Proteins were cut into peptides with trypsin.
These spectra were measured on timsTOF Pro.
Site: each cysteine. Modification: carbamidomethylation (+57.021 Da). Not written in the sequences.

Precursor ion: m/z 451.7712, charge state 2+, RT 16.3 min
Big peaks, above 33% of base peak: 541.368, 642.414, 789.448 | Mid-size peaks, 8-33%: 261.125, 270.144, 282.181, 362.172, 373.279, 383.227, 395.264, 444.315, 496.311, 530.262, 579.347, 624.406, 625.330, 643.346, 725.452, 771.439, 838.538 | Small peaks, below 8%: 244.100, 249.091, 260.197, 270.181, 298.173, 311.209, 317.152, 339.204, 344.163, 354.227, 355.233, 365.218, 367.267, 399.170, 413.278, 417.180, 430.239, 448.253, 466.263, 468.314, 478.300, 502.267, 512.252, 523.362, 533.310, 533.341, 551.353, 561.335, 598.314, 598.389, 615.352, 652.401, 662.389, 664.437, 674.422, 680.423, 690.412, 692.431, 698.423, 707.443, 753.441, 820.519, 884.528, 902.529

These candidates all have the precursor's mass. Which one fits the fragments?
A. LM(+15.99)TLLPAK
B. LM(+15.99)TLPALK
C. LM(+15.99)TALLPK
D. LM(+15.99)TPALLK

It's D: LM(+15.99)TPALLK. Ion matches (b and y): 5 for A, 7 for B, 5 for C and 10 for D.

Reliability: high, 99%
Matched peaks: 642.414: y6, 541.368: y5, 789.448: y7, 725.452: y7-64, 771.439: y7-18, 282.181: int PAL, 624.406: y6-18, 383.227: int TPAL, 579.347: b6-64, 373.279: y3, 261.125: b2, 444.315: y4, 530.262: b5, 395.264: int PALL, 270.144: int TPA, 362.172: b3, 643.346: b6, 625.330: b6-18, 512.252: b5-18, 260.197: y2, 615.352: a6, 466.263: b5-64, 692.431: b7-64, 298.173: b3-64, 902.529: precursor, 417.180: int M(+15.99)TPA, 249.091: int M(+15.99)T, 502.267: a5, 344.163: b3-18